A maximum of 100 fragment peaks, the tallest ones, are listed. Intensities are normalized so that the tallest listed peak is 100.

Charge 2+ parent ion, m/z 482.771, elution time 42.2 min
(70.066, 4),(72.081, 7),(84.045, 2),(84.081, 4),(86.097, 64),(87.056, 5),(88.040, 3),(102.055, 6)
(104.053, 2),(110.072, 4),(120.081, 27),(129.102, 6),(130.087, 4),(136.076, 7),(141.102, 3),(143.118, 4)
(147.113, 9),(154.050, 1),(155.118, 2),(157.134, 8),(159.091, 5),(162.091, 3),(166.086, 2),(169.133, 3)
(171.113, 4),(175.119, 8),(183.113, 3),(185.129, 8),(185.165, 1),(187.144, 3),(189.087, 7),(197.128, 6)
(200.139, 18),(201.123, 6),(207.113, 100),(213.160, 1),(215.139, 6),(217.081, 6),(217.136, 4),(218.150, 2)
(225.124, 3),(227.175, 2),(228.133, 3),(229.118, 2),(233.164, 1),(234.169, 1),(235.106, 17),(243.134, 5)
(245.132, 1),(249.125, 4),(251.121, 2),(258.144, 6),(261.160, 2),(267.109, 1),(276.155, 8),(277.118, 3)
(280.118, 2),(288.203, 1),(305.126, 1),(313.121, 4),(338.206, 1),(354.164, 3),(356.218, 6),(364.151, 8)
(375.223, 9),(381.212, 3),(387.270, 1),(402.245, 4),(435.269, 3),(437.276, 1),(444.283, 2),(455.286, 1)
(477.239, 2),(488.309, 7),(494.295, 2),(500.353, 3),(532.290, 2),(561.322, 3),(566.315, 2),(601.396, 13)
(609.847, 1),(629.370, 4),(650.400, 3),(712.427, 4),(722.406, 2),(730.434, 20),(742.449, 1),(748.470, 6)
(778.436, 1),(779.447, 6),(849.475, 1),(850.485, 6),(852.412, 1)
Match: SFELLVEK, probability 99%
Mods: none; Formula: C45H73N9O14; Monoisotopic mass: 963.5277 Da; Backbone bonds with an ion: 6 of 7; From protein: Neprilysin-2 (PSYICH_LOCUS11188, A0A9P0D6K2); Residues: 375-382; Observed mass: 963.527 Da; Order taken from the database: S1-F2
Peak labels: 72.081 [V immonium], 84.045 [E-H2O immonium], 84.081 [K-NH3 immonium], 86.097 [L/I immonium], 102.055 [E immonium], 120.081 [F immonium], 129.102 [y(1)-H2O], 130.087 [y(1)-NH3], 147.113 [y(1)], 185.165 [internal LV-CO], 201.123 [internal VE-CO], 207.113 [a(2)], 213.160 [internal LV], 215.139 [internal EL-CO], 225.124 [internal EL-H2O], 227.175 [internal LL], 229.118 [internal VE], 235.106 [b(2)], 243.134 [internal EL], 249.125 [internal FE-CO], 258.144 [y(2)-H2O], 276.155 [y(2)], 277.118 [internal FE], 338.206 [internal ELL-H2O], 356.218 [internal ELL], 364.151 [b(3)], 375.223 [y(3)], 455.286 [internal ELLV], 477.239 [b(4)], 488.309 [y(4)], 601.396 [y(5)], 712.427 [y(6)-H2O], 730.434 [y(6)]

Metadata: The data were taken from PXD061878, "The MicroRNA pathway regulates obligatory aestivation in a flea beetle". Source organism: Psylliodes chrysocephalus. Sample conditions: material: whole body, adult females (pool of 4). The proteins were cleaved with trypsin. Instrument: Q Exactive; fragmentation: HCD.